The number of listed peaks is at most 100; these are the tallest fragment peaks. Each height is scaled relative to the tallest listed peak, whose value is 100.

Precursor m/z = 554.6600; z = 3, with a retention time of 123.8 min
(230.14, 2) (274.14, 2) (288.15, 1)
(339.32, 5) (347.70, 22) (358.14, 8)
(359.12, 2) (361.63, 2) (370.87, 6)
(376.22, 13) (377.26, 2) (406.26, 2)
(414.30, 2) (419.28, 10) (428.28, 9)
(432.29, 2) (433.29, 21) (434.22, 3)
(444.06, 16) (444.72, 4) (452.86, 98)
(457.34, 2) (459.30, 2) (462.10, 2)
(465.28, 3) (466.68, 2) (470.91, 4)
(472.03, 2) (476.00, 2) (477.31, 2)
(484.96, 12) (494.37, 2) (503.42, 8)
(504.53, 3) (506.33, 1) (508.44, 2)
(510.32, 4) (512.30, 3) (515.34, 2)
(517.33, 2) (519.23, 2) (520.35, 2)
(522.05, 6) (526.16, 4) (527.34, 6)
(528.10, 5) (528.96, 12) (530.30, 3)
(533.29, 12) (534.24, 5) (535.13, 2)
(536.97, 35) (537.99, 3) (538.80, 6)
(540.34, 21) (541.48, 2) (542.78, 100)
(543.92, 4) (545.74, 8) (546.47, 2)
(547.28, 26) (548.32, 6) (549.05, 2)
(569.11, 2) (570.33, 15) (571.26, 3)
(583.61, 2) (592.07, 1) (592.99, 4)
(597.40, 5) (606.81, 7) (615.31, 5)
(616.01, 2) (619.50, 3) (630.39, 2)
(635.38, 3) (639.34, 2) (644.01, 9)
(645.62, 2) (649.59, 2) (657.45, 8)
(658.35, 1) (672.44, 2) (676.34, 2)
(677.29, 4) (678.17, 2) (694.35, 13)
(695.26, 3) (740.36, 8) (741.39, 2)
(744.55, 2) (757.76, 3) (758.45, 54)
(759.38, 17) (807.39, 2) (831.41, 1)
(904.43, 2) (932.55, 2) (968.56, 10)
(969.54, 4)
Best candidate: [TMT6plex]-NILSTPIM[Oxidation]NGK[TMT6plex] [almost certain]
Modifications: a TMT 6/10/11-plex tag on the N-terminus, oxidation on M8 and a TMT 6/10/11-plex tag on K11; Formula: C67[13C]8H130N16[15N]2O21S; Calculated monoisotopic mass: 1660.9588 Da; Explained intensity: 51%; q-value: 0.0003; Organism: Mus musculus; Precursor neutral mass: 1660.958 Da; Residues whose order the peaks leave open: N1-L3
Fragment annotation:
376.22,y1
433.29,y2
547.28,y3
694.35,y4
347.70,y4++
904.43,y6
452.86,y6++
503.42,y7++
570.33,b3
657.45,b4
758.45,b5
428.28,b6++
968.56,b7
484.96,b7++
615.31,b9++
644.01,b10++
358.14,y1-H2O
530.30,y3-NH3
677.29,y4-NH3
419.28,b6-H2O++
359.12,y1-H2O iso1
377.26,y1 iso1
434.22,y2 iso1
548.32,y3 iso1
571.26,b3 iso1
658.35,b4 iso1
678.17,y4-NH3 iso1
695.26,y4 iso1
759.38,b5 iso1
969.54,b7 iso1

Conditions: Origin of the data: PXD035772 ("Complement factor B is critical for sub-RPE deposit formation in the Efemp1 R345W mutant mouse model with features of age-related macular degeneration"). The material is from Mus musculus. Digestion protease: trypsin. Mass spectrometer: Orbitrap Fusion Lumos. Fragmentation method: CID. Low-resolution MS/MS; allow 0.5 m/z on fragment masses.